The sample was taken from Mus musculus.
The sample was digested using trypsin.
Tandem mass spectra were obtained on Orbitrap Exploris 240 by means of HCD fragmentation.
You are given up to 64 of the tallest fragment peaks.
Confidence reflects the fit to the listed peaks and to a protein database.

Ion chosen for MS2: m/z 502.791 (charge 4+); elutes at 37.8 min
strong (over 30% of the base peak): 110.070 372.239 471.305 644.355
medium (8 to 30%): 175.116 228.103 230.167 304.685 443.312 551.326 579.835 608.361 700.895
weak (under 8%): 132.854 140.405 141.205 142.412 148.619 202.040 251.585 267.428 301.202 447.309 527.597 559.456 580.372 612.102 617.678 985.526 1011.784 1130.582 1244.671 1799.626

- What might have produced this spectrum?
  1) [+229.1629]-AAVHLEGK[+229.1629]IEQAQR, probability 0.99

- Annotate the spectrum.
  110.070	Imm-H
471.305	b3
372.239	b2
644.355	y9++
700.895	y10++
304.685	b4++
579.835	y8++
443.312	a3
608.361	b4
230.167	intact tag
175.116	y1
551.326	y7++
580.372	a4
301.202	b1

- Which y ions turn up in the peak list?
  y1, y7, y8, y9 and y10.

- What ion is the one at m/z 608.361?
  The signal at m/z 608.361 is annotated b4: the first 4 residues (AAVH), charge 1+.

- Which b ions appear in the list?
  b1, b2, b3 and b4.

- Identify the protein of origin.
  Vinculin (Vcl, Q64727), residues 489 to 502.